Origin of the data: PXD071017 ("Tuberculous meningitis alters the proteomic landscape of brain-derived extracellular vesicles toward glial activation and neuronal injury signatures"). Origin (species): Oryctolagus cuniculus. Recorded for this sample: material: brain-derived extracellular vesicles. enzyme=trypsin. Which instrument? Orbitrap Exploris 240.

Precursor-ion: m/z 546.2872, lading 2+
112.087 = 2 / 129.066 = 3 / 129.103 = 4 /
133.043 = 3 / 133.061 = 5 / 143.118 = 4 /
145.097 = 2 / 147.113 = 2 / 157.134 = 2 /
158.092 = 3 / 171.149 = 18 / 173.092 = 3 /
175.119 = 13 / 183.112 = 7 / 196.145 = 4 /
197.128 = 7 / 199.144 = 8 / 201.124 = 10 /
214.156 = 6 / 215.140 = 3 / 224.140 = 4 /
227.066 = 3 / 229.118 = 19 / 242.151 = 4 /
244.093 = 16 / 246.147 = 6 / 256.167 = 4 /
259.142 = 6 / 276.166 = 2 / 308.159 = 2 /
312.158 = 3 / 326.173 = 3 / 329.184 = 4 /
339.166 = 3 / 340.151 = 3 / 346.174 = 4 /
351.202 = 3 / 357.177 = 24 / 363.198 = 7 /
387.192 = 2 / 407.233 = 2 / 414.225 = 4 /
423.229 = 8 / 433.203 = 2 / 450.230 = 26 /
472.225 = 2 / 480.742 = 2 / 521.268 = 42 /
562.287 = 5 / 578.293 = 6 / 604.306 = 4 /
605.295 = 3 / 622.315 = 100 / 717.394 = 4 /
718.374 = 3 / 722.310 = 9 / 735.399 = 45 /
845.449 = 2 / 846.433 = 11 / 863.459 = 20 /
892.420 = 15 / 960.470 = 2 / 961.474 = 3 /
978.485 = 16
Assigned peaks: 622.32 [y6]; 735.40 [y7]; 521.27 [y5]; 450.23 [y4]; 357.18 [b3]; 863.46 [y8]; 229.12 [b2]; 244.09 [internal DQ]; 978.49 [y9]; 175.12 [y1]; 846.43 [y8-17]; 201.12 [a2]; 423.23 [y8-18^2]; 197.13 [internal LT-18]; 363.20 [y3]; 214.16 [internal QL-28]; 259.14 [y2-17]; 717.39 [y7-18]; 242.15 [internal QL]; 604.31 [y6-18]; 329.18 [a3]; 346.17 [y3-17]; 339.17 [b3-18]; 158.09 [y1-17]; 718.37 [y7-17]; 173.09 [internal TA]; 340.15 [b3-17]; 605.30 [y6-17]; 215.14 [internal LT]; 276.17 [y2]; 145.10 [internal TA-28]; 433.20 [y4-17]; 112.09 [imm R-17]; 845.45 [y8-18]; 960.47 [y9-18]; 480.74 [y9-18^2]
Assignment: LDQLTASSTR
Estimated confidence: 99%
Precursor mass error: -1.8 ppm; Cleavages seen: 9 of 9; Protein: Glial fibrillary acidic protein (GFAP, A0A5F9CMJ0); Protein positions: 127-136; Taxon: Oryctolagus cuniculus; Neutral mass: 1090.560 Da; Order not shown by the fragments: none
Probable second peptide in the scan: VVGIC[Carbamidomethyl]GTQEK, charge 2, m/z 545.78; its peaks: 147.11 [y1]; 199.14 [b2]; 256.17 [b3]; 562.29 [y5]; 722.31 [y6]; 892.42 [y8]